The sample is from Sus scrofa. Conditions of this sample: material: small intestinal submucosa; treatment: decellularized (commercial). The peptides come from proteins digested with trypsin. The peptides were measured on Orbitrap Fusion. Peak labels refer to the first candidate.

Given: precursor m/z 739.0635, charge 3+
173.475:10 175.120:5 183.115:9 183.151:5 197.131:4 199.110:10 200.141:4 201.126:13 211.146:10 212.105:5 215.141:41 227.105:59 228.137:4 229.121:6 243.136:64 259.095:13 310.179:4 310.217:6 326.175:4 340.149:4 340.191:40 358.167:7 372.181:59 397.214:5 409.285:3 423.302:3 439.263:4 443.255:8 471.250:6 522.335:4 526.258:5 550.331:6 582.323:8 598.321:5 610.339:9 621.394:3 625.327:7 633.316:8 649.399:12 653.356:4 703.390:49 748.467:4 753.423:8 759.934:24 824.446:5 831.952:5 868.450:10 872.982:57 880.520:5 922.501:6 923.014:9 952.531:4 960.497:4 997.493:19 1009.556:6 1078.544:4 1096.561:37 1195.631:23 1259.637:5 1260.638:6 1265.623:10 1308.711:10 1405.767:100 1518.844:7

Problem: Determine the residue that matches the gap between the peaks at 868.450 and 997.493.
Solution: They sit 129.043 apart, and that matches glutamate (E) (residue mass 129.043).

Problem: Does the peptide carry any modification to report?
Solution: No, none to report.

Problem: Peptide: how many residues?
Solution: 19 residues.

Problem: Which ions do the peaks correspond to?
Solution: 310.179 is y2; 397.214 is y3; 199.110 is y3^2+; 526.258 is y4; 625.327 is y5; 753.423 is y6; 868.450 is y7; 997.493 is y8; 1096.561 is y9; 1195.631 is y10; 598.321 is y10^2+; 1308.711 is y11; 1405.767 is y12; 703.390 is y12^2+; 1518.844 is y13; 759.934 is y13^2+; 824.446 is y14^2+; 872.982 is y15^2+; 243.136 is b2; 372.181 is b3; 471.250 is b4; 1078.544 is y9-H2O; 215.141 is a2; 443.255 is a4; 183.151 is internal LP-CO; 197.131 is internal VP; 201.126 is internal EV-CO; 211.146 is internal LP; 227.105 is internal PE; 229.121 is internal EV; 259.095 is internal EE; 310.217 is internal PLV; 326.175 is internal EVP; 340.191 is internal PEL; 358.167 is internal EEV; 409.285 is internal PLVV; 423.302 is internal LPLV; 439.263 is internal VPEL; 550.331 is internal PELPL; 649.399 is internal PELPLV; 653.356 is internal PLVVED

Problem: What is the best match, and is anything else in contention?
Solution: IEEVPELPLVVEDKVESYK
Certainty: 99%

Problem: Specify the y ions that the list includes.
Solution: y2, y3, y4, y5, y6, y7, y8, y9, y10, y11, y12, y13, y14 and y15.

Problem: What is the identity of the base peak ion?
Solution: m/z 1405.767 corresponds to y12, i.e. the last 12 residues (PLVVEDKVESYK), charge 1+.

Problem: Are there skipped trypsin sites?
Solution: 1 missed, following K14.

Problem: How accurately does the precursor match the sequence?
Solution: The mass error is +0.7 ppm, as the calculated m/z is 739.0630.